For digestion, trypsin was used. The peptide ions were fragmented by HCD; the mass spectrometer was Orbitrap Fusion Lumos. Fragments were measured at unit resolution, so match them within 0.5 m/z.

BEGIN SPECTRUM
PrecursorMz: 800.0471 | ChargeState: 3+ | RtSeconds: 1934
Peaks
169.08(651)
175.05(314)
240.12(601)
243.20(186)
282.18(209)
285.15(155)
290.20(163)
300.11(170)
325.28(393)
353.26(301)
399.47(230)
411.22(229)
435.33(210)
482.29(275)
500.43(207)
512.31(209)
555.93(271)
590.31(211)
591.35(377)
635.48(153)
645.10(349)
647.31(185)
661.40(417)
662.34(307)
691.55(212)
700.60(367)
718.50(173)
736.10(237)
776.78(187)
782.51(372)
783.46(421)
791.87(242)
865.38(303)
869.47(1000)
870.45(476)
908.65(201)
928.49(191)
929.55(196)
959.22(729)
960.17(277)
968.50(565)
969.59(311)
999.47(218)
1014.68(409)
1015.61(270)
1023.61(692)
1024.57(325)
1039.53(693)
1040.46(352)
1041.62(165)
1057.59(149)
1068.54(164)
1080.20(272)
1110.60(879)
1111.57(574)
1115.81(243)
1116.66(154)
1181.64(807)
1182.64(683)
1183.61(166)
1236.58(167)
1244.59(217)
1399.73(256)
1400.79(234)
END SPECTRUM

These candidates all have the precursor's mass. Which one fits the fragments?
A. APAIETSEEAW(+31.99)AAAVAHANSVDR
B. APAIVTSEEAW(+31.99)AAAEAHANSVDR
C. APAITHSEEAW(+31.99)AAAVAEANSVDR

A, which is APAIETSEEAW(+31.99)AAAVAHANSVDR.

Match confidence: 0.90
Peak labels: 169.08 [b2], 175.05 [y1], 240.12 [b3], 290.20 [y2], 353.26 [b4], 435.33 [y8²⁺], 482.29 [b5], 500.43 [b10²⁺], 555.93 [y11²⁺], 590.31 [y5], 591.35 [y12²⁺], 645.10 [b12²⁺], 661.40 [y6], 691.55 [y13-H2O²⁺], 700.60 [y13²⁺], 736.10 [y14²⁺], 865.38 [y16²⁺], 869.47 [y8], 870.45 [y8+i], 908.65 [y17²⁺], 928.49 [b9], 959.22 [y18²⁺], 968.50 [y9], 969.59 [y9+i], 999.47 [b10], 1023.61 [y19²⁺], 1039.53 [y10], 1040.46 [y10+i], 1080.20 [y20²⁺], 1110.60 [y11], 1111.57 [y11+i], 1115.81 [y21²⁺], 1181.64 [y12], 1182.64 [y12+i], 1399.73 [y13], 1400.79 [y13+i]